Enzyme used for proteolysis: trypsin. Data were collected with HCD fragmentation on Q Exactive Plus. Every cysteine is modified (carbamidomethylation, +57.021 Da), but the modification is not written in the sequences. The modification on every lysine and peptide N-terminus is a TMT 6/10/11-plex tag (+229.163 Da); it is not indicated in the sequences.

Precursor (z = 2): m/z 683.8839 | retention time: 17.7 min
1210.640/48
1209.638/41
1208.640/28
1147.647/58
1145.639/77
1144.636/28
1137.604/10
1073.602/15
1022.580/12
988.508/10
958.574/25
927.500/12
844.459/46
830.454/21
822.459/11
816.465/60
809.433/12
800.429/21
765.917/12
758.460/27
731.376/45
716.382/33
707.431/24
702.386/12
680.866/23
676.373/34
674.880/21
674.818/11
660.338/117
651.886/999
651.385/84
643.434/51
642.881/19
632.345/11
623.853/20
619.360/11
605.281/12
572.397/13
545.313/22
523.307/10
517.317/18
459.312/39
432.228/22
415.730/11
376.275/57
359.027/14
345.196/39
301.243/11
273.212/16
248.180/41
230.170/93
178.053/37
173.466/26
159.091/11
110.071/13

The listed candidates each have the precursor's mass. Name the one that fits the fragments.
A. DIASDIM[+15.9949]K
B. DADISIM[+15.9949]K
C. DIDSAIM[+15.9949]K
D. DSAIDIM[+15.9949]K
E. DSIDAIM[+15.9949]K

Option E.

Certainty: confident, 99%
Assigned peaks: precursor-CH4SO²⁺ at 651.886; b4 at 660.338; whole tag at 230.170; a6 at 816.465; y1 at 376.275; y4-CH4SO at 643.434; b6 at 844.459; b5 at 731.376; b1 at 345.196; y2-CH4SO at 459.312; y5-CH4SO at 758.460; y7-CH4SO at 958.574; y4 at 707.431; b2 at 432.228; b3 at 545.313; precursor-H2O²⁺ at 674.880; a3 at 517.317; y3-CH4SO at 572.397; y7 at 1022.580; b7-CH4SO at 927.500; a4 at 632.345; y5 at 822.459; y2 at 523.307